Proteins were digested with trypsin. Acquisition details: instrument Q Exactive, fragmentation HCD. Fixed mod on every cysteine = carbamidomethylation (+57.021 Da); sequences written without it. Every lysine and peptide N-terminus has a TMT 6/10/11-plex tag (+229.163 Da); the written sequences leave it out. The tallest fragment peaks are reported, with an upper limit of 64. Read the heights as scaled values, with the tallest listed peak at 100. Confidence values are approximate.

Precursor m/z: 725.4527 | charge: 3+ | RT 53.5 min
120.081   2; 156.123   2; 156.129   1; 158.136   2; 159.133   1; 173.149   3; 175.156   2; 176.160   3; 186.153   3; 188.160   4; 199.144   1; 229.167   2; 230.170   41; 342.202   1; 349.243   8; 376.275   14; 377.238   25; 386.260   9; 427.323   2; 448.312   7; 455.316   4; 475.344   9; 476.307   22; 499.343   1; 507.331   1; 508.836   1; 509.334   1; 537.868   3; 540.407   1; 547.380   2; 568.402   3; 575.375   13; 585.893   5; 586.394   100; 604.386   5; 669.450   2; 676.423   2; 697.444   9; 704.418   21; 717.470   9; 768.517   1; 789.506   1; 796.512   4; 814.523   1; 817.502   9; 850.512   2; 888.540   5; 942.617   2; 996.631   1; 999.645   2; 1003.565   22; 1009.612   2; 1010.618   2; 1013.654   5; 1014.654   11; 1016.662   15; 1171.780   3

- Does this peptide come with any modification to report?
  None to report.

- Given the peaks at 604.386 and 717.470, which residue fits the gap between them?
  A gap of 113.084 fits leucine or isoleucine (L/I), residue mass 113.084.

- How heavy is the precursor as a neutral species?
  The m/z less the proton mass (1.00728), all multiplied by 3, is 2173.336 Da.

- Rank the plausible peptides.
  #1 FVVELADPKLEVK [99%]

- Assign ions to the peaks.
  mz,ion
120.08,immonium F
199.14,int VV
230.17,intact tag
342.20,int VEL
349.24,a1
376.28,y1
377.24,b1
427.32,int PK-CO
448.31,a2
455.32,int PK
475.34,y2
476.31,b2
537.87,y5 2+
547.38,a3
568.40,int PKL
575.38,b3
586.39,y6 2+
604.39,y3
676.42,a4
697.44,int PKLE
704.42,b4
717.47,y4
789.51,a5
796.51,int PKLEV
817.50,b5
850.51,b11 2+
888.54,b6
1003.57,b7
1171.78,y6

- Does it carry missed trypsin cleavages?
  1, after K9.

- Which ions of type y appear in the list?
  y1, y2, y3, y4, y5 and y6.

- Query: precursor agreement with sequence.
  The mass error is +1.5 ppm, as the calculated m/z is 725.4516.

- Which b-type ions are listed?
  b1, b2, b3, b4, b5, b6, b7 and b11.